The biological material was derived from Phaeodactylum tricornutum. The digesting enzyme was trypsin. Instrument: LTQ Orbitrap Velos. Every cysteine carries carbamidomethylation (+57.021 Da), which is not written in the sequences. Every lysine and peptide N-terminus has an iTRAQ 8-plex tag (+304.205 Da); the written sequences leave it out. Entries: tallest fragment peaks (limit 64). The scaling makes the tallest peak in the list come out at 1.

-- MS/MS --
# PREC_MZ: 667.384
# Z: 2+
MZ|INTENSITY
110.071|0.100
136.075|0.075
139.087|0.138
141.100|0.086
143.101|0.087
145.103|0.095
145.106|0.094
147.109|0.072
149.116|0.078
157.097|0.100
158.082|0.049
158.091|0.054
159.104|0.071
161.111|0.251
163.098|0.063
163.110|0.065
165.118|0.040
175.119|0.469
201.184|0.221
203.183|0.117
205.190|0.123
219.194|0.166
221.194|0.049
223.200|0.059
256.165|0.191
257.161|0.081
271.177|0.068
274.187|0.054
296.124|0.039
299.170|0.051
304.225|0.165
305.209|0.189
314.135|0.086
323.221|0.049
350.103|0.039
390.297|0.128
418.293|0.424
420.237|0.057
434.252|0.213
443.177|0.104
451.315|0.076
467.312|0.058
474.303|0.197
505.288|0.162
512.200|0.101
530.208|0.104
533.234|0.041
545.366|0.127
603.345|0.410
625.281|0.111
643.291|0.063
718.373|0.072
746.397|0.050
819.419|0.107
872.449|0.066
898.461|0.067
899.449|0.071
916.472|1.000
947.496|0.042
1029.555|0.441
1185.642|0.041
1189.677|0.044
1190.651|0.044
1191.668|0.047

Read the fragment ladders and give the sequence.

The precursor appears at m/z 667.384 with charge 2+; its neutral mass is 1332.753 Da.

y series | from C-terminus | start H2O + H+ (19.018):
y1 175.119: +156.101 = R
y2 274.187: +99.068 = V
y4 474.303: +200.116 = a gap that could be L/I + S, or T + V
y5 603.345: +129.042 = E
y6 718.373: +115.028 = D
y7 819.419: +101.046 = T
y8 916.472: +97.053 = P
How far from the last y ion to MH+? 417.29 = L/I with the terminal +304.21

b ladder, starting at 1.007 for a proton, read from the N-terminus:
b1 418.293: +417.286 = L/I with the terminal +304.21
b? 947.496: +529.203 = an open gap
Going from the last b ion to the whole peptide (MH+ minus water): 368.25 = an open gap

b 947.496 plus y 474.303 differs from the neutral mass plus two protons by 87.03 = S
b 947.496 plus y 274.187 differs from the neutral mass plus two protons by 113.09 = L/I

The peptide LPTDESIVR is the match, with a theoretical mass of 1332.756 Da. The ladders do not distinguish L from I.

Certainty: 99%
What each peak is: {"y1-NH3": 158.091, "y1": 175.119, "y2-NH3": 257.161, "y2": 274.187, "internal PTD-H2O": 296.124, "internal PTD": 314.135, "a1": 390.297, "b1": 418.293, "internal PTDE": 443.177, "y4": 474.303, "internal PTDES": 530.208, "y5": 603.345, "internal PTDESI": 643.291, "y6": 718.373, "y7": 819.419, "y8-H2O": 898.461, "y8-NH3": 899.449, "y8": 916.472, "b6": 947.496}